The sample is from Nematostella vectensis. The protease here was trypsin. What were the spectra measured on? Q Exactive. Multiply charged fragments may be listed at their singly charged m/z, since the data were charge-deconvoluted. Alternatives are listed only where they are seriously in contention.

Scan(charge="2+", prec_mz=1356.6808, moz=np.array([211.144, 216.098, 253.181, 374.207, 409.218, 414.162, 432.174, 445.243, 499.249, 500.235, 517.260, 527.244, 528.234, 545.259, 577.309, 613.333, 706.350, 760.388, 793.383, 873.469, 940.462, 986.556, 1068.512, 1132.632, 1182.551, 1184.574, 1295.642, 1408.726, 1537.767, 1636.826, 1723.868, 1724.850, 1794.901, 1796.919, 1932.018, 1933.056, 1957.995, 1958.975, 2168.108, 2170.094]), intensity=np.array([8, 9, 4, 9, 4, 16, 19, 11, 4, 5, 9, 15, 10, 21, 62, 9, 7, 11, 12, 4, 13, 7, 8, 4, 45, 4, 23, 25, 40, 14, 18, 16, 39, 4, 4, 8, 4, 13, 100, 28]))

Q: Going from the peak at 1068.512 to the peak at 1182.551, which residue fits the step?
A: The step is 114.039; asparagine (N) has residue mass 114.043 and matches it.

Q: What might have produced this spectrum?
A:
* ESTNIPLYASVELINQFSEPASFR (high)

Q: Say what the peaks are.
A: 409.218: y3; 577.309: y5; 706.350: y6; 793.383: y7; 940.462: y8; 1068.512: y9; 1182.551: y10; 1295.642: y11; 1408.726: y12; 1537.767: y13; 1636.826: y14; 1723.868: y15; 1794.901: y16; 2168.108: y19; 432.174: b4; 545.259: b5; 760.388: y13-18^2+; 414.162: b4-18; 527.244: b5-18; 528.234: b5-17; 517.260: a5; 211.144: internal IP; 216.098: internal TN; 374.207: internal PLY; 445.243: internal PLYA

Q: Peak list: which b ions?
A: b4 and b5.

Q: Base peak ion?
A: m/z: 2168.108 | Ion: y19 | Description: the last 19 residues (PLYASVELINQFSEPASFR), charge 1+

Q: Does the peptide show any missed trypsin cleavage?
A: Missed sites: 0.

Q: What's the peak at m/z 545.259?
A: m/z 545.259 is b5: the first 5 residues (ESTNI), charge 1+.